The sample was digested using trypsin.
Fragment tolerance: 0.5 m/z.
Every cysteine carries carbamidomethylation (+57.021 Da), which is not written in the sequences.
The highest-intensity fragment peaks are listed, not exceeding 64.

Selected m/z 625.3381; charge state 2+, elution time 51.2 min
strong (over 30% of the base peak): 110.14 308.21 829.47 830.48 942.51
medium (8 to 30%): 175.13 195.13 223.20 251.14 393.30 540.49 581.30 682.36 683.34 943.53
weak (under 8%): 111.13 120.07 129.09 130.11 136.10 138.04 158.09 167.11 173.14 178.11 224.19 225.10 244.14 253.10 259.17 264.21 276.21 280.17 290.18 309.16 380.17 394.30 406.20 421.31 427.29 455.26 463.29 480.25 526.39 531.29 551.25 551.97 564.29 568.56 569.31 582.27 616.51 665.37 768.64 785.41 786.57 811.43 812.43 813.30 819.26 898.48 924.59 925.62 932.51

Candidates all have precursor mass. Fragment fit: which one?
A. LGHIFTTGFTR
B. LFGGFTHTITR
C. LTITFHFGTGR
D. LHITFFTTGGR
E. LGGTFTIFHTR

LGHIFTTGFTR, candidate A.

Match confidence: 0.99
Identified fragments: 175.13 is y1, 276.21 is y2, 480.25 is y4, 581.30 is y5, 682.36 is y6, 829.47 is y7, 942.51 is y8, 540.49 is y9^2, 308.21 is b3, 421.31 is b4, 158.09 is y1-NH3, 259.17 is y2-NH3, 564.29 is y5-NH3, 665.37 is y6-NH3, 811.43 is y7-H2O, 812.43 is y7-NH3, 924.59 is y8-H2O, 290.18 is b3-H2O, 280.17 is a3, 393.30 is a4, 110.14 is Imm-H, 120.07 is Imm-F, 582.27 is y5 iso1, 683.34 is y6 iso1, 813.30 is y7-NH3 iso1, 830.48 is y7 iso1, 943.53 is y8 iso1